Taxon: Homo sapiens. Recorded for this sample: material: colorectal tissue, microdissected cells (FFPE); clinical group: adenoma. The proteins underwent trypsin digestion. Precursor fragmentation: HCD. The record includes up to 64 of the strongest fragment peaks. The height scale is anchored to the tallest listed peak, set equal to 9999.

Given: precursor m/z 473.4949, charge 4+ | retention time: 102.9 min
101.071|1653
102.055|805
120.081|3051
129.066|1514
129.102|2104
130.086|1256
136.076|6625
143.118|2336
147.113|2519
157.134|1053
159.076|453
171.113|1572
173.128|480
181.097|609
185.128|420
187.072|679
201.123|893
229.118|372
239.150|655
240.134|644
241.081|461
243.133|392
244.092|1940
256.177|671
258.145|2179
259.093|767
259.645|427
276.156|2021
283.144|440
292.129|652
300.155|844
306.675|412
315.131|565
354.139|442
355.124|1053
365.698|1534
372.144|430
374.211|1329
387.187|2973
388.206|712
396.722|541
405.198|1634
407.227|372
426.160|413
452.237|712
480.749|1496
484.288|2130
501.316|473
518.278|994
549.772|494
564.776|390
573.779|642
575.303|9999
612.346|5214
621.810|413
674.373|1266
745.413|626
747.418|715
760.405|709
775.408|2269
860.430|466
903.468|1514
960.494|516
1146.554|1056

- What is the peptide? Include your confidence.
  VRIDQYQGADAVGLEEK
Est. probability: 99%

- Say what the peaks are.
  y1 147.11, y2 276.16, y3 405.20, y4 518.28, y4 2+ 259.65, y5 575.30, y6 674.37, y7 745.41, y8 860.43, b2 256.18, b4 484.29, b5 612.35, b5 2+ 306.68, b6 775.41, b6 2+ 388.21, b7 903.47, b7 2+ 452.24, b8 960.49, b8 2+ 480.75, b10 1146.55, b10 2+ 573.78, y1-H2O 129.10, y1-NH3 130.09, y2-H2O 258.15, y3-H2O 387.19, y11-H2O 2+ 549.77, b2-NH3 239.15, b2-NH3 2+ 120.08, b10-H2O 2+ 564.78, a6 747.42, int GA 129.07, int AV-CO 143.12, int AD-CO 159.08, int AV 171.11, int AD 187.07, int ID-CO 201.12, int ID 229.12, int EE-H2O 241.08, int LE 243.13, int DQ 244.09, int EE 259.09, int QY 292.13, int GLE 300.16, int GADA 315.13, immonium Q 101.07, immonium E 102.06, immonium Y 136.08

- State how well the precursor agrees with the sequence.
  Error +1.2 ppm vs. calculated m/z 473.4944.

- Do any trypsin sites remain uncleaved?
  missed=1; after R2.

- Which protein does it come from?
  Thioredoxin-like protein 1 (TXNL1, O43396), residues 86 to 102.

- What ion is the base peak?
  What appears at m/z 575.303 is y5, namely the last 5 residues (GLEEK), charge 1+.